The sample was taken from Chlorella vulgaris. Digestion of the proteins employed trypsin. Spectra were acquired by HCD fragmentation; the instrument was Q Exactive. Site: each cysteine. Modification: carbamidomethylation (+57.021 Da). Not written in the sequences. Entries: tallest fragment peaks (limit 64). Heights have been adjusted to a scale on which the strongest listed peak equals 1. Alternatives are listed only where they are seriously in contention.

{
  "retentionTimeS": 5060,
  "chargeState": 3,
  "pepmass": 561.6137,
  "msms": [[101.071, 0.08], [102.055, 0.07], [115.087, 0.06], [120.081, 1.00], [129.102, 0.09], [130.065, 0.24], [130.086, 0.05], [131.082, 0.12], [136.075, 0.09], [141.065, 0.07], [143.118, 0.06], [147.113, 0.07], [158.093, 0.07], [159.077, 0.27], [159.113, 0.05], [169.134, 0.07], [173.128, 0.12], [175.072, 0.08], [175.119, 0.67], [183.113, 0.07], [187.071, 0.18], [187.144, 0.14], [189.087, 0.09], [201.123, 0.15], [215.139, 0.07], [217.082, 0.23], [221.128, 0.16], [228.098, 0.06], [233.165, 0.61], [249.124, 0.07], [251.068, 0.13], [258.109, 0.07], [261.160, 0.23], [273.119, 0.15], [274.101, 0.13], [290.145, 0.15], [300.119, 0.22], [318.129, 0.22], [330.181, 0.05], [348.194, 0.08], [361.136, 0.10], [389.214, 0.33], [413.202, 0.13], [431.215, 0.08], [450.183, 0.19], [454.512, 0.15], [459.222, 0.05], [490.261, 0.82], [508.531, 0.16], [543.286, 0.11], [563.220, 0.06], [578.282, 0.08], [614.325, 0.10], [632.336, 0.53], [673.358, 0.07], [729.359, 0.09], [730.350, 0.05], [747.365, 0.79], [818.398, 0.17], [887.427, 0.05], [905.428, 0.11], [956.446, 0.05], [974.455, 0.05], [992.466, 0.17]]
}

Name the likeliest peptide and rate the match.
- FLSETLSSADAATVDR - 99%

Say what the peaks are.
120.081: imm(F)
490.261: y4
747.365: y7
175.119: y1
233.165: a2
632.336: y6
389.214: y3
159.077: int(SA)
261.160: b2
217.082: int(SE)
318.129: int(SET)
300.119: int(SET-H2O)
187.071: int(AD)
818.398: y8
992.466: y10
290.145: y2
201.123: int(LS)
273.119: y2-NH3
187.144: int(TL-CO)
274.101: int(SAD)
131.082: int(SA-CO)
173.128: int(LS-CO)
905.428: y9
543.286: y5-H2O
361.136: int(SSAD)
614.325: y6-H2O
189.087: int(SE-CO)
729.359: y7-H2O
578.282: b5
175.072: int(SS)
431.215: int(LSET)
348.194: b3
141.065: int(SA-H2O)
673.358: b6-H2O
183.113: int(LS-H2O)
215.139: int(TL)
158.093: y1-NH3
102.055: imm(E)
258.109: int(ADA)
887.427: y9-H2O
459.222: b4-H2O
330.181: b3-H2O
974.455: y10-H2O

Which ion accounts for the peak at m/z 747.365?
m/z 747.365 = y7; the last 7 residues (DAATVDR), charge 1+.

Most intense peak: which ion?
The peak at m/z 120.081 is assigned to imm(F), which represents the immonium ion of phenylalanine.

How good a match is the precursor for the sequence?
Calc. m/z 561.6126, error +2.0 ppm.

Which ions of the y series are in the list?
y1, y2, y3, y4, y6, y7, y8, y9 and y10.